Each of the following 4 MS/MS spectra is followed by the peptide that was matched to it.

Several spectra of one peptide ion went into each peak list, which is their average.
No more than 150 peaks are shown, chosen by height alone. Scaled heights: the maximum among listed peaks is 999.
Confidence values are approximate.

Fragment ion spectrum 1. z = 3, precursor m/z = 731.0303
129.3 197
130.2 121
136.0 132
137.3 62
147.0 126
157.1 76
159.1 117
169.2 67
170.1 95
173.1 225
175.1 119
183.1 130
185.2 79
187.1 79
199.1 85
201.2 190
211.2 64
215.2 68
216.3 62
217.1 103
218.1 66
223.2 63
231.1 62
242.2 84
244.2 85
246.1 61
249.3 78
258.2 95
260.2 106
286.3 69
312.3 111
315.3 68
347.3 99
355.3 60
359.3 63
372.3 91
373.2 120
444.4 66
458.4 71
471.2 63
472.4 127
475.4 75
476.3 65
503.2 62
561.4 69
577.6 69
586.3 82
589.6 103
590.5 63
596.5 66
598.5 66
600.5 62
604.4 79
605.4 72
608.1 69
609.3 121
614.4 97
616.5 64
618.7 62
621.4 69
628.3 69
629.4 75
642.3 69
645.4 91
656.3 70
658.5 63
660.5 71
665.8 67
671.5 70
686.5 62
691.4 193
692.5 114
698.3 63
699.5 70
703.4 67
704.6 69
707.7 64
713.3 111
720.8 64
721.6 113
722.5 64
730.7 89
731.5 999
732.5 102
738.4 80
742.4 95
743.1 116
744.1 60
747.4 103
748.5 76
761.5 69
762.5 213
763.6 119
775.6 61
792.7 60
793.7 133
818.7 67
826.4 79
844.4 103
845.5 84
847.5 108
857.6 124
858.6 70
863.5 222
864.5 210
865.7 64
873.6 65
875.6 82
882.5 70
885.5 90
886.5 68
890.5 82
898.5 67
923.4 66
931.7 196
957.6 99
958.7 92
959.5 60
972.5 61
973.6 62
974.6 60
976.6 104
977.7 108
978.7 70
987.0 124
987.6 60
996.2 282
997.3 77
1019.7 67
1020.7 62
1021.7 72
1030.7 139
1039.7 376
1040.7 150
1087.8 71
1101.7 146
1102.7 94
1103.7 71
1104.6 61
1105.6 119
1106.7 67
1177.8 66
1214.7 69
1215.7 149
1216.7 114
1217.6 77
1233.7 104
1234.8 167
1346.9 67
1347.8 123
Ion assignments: 260.2 is y2, 347.3 is y3, 475.4 is y4, 604.4 is y5, 691.4 is y6, 762.5 is y7, 863.5 is y8, 976.6 is y9, 1105.6 is y10, 1234.8 is y11, 1347.8 is y12, 743.1 is y13^2, 793.7 is y14^2, 931.7 is y16^2, 996.2 is y17^2, 1039.7 is y18^2, 201.2 is b2, 844.4 is b7, 957.6 is b8, 1215.7 is b10, 458.4 is y4-NH3, 183.1 is b2-H2O, 312.3 is b3-H2O, 692.5 is y6+i, 763.6 is y7+i, 1106.7 is y10+i, 1216.7 is b10+i
Best hit: ISEFETHIQ[Deamidated]ELTASEQSLK, probability 99%
Elemental formula: C95H151N23O36

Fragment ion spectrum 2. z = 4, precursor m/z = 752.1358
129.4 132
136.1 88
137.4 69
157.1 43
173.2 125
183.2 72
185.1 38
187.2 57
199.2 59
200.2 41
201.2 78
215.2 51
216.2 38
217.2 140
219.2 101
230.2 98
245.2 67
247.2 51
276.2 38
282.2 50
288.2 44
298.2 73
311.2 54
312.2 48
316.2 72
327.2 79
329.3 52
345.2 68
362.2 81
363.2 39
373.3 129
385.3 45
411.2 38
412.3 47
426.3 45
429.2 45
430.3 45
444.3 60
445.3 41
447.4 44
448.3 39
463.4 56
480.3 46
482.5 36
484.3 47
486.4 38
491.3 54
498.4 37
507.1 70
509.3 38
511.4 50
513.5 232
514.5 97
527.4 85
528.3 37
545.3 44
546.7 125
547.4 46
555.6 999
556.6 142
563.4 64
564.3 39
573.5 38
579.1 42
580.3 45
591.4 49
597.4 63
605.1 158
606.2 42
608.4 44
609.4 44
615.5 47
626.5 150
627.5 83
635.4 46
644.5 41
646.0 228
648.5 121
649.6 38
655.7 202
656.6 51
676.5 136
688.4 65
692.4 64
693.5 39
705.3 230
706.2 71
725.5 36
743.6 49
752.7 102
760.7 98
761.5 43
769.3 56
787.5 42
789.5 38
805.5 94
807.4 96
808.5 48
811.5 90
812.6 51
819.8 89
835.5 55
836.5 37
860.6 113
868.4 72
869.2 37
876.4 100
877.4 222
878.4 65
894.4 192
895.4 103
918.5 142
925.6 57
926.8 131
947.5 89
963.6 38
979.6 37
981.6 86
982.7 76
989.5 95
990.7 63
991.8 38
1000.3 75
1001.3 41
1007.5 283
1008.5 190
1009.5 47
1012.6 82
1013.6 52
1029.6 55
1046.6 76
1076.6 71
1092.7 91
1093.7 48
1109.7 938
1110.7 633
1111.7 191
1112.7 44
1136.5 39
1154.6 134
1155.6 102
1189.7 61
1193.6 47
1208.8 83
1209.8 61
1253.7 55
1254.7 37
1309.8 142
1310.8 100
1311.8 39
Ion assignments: 513.5 is y4, 626.5 is y5, 811.5 is y7, 925.6 is y8, 1012.6 is y9, 1109.7 is y10, 555.6 is y10^2, 1208.8 is y11, 605.1 is y11^2, 1309.8 is y12, 655.7 is y12^2, 705.3 is y13^2, 819.8 is y15^2, 926.8 is y17^2, 173.2 is b2, 563.4 is b5, 692.4 is b6, 807.4 is b7, 894.4 is b8, 1007.5 is b9, 1154.6 is b10, 1253.7 is b11, 1092.7 is y10-NH3, 430.3 is b4-H2O, 545.3 is b5-H2O, 876.4 is b8-H2O, 989.5 is b9-H2O, 1136.5 is b10-H2O, 877.4 is b8-NH3 or y16^2, 514.5 is y4+i, 808.5 is b7+i, 812.6 is y7+i, 895.4 is b8+i, 990.7 is b9-H2O+i, 1008.5 is b9+i, 1013.6 is y9+i, 1093.7 is y10-NH3+i, 1110.7 is y10+i, 1155.6 is b10+i, 1209.8 is y11+i, 1254.7 is b11+i, 1310.8 is y12+i
Best hit: GDFKDEDSIFVDTQVTVPSNGQLPLRK, probability 99%
Elemental formula: C132H209N35O45

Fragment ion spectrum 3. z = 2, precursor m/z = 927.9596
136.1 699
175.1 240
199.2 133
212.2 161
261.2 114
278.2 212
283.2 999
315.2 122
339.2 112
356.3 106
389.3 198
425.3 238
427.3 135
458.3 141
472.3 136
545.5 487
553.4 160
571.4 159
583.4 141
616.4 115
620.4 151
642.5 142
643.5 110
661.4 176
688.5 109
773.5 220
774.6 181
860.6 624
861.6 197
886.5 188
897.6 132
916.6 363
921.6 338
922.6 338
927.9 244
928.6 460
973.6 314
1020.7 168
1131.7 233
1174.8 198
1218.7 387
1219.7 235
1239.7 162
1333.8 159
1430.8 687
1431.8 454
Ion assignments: 389.3 is y3, 545.5 is y5, 773.5 is y7, 860.6 is y8, 973.6 is y9, 1131.7 is y11, 1218.7 is y12, 1333.8 is y13, 1430.8 is y14, 425.3 is b3, 642.5 is y6-H2O, 620.4 is b5-NH3, 283.2 is a2, 136.1 is immonium Y, 861.6 is y8+i, 1219.7 is y12+i, 1431.8 is y14+i
Best hit: FYNPDSGTISLDGVEIK, probability 99%
Elemental formula: C83H127N19O29

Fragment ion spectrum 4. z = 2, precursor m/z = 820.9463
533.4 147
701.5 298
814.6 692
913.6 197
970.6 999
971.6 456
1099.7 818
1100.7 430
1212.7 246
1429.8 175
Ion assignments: 814.6 is y8, 913.6 is y9, 970.6 is y10, 1099.7 is y11, 1212.7 is y12, 971.6 is y10+i, 1100.7 is y11+i
Best hit: IVDTLEGVNPASLANK, probability 90%
Elemental formula: C71H121N19O25

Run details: The specimen is from Zea mays. Fragmentation | HCD. Expect fragment mass errors of up to 0.5 m/z.